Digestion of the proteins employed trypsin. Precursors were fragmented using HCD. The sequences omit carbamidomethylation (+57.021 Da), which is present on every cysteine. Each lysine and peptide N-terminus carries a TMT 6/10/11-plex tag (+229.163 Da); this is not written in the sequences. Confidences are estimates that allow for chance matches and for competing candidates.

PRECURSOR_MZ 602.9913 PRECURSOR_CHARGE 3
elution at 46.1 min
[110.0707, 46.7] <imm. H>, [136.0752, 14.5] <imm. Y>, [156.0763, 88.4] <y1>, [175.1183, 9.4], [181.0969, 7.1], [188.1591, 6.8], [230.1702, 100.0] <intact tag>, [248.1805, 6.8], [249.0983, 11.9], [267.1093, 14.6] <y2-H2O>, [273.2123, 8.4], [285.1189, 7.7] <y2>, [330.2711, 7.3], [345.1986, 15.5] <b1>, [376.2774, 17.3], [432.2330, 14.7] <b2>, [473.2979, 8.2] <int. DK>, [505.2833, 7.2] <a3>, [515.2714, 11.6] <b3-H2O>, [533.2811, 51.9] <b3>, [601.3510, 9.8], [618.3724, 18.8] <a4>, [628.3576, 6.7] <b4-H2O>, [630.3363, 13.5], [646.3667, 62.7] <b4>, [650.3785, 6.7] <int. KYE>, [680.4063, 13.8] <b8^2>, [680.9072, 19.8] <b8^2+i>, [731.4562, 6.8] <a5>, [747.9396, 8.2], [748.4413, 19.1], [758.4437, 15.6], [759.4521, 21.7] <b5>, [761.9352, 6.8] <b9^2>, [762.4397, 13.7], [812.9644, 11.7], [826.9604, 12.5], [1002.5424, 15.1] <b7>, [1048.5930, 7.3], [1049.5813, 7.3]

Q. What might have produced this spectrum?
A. DSTLLQDKYEH
Est. probability: 99%